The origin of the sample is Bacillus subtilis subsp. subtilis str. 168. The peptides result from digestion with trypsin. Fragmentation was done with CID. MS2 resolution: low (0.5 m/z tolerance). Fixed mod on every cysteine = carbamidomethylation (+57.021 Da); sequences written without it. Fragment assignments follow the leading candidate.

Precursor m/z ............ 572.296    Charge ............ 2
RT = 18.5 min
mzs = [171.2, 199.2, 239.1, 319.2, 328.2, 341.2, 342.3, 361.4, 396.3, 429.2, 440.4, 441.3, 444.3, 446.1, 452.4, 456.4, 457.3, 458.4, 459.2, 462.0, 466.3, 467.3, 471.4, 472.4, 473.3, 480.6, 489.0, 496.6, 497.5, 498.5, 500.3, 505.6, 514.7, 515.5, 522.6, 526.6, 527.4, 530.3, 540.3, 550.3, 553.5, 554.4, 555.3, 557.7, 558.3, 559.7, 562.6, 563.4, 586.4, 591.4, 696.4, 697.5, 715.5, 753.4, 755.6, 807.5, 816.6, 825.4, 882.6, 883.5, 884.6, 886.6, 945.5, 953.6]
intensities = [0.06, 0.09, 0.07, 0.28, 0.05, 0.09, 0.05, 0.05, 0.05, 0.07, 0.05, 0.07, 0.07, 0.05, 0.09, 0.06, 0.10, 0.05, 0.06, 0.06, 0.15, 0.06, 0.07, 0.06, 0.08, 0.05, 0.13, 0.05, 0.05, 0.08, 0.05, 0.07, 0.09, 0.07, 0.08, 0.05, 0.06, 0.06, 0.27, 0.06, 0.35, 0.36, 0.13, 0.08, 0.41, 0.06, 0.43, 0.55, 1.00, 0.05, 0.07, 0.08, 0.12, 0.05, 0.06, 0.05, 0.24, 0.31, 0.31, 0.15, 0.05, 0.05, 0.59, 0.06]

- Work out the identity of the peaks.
  y3 319.2
y6 586.4
y7 715.5
y8 816.6
y9 945.5
y9++ 473.3
b2 199.2
b3 328.2
b4 429.2
b5 558.3
b8 825.4
b9 953.6
y5-H2O 471.4
y7-H2O 697.5
b5-H2O 540.3
b8-H2O 807.5
a2 171.2
a5 530.3
parent-H2O++ 563.4

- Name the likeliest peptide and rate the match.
  VVETEPGIKGD
Assignment confidence: very high

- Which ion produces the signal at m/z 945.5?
  m/z 945.5 is y9: the last 9 residues (ETEPGIKGD), charge 1+.

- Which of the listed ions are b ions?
  b2, b3, b4, b5, b8 and b9.

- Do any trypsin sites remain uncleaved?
  The missed-cleavage count is 1, with no cut after K9.